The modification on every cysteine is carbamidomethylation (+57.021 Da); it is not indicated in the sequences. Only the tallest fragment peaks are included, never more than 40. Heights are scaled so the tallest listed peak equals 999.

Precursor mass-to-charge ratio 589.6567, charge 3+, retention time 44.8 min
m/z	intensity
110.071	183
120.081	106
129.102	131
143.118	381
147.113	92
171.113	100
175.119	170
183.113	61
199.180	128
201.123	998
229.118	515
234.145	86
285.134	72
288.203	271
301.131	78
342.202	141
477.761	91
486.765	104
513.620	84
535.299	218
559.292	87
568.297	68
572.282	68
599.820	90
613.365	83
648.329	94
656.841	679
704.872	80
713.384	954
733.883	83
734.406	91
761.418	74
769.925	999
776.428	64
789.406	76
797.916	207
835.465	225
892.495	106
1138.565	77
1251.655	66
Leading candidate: DLLINEHRYPVEIR
P(correct): 99%
Modified residues: none; Chemical formula: C79H127N23O23; Monoisotopic mass: 1765.9475 Da; Error: +0.4 ppm; Bond coverage: 10 of 13; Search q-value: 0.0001; Neutral mass: 1765.948 Da; Residues the ladder does not order: D1-L2, H7-R8, V11-E12
Labelled peaks:
110.071 → imm. H
175.119 → y1
201.123 → a2
229.118 → b2
288.203 → y2
342.202 → b3
513.620 → y12(3+)
535.299 → y8(2+)
599.820 → y9(2+)
613.365 → y5
648.329 → y10-NH3(2+)
656.841 → y10(2+)
704.872 → y11-NH3(2+)
713.384 → y11(2+)
761.418 → y12-NH3(2+)
769.925 → y12(2+)
776.428 → y6
1251.655 → b10

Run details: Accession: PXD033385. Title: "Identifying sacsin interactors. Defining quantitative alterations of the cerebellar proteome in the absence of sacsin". Organisms in this study: Homo sapiens and Mus musculus. Conditions of this sample: strain: C57BL/6; material: cerebellum; genotype: Sacs knockout; extract: whole tissue lysate (8 M urea); method: Orbitrap Exploris 480. Protease used: trypsin. The fragmentation method was HCD.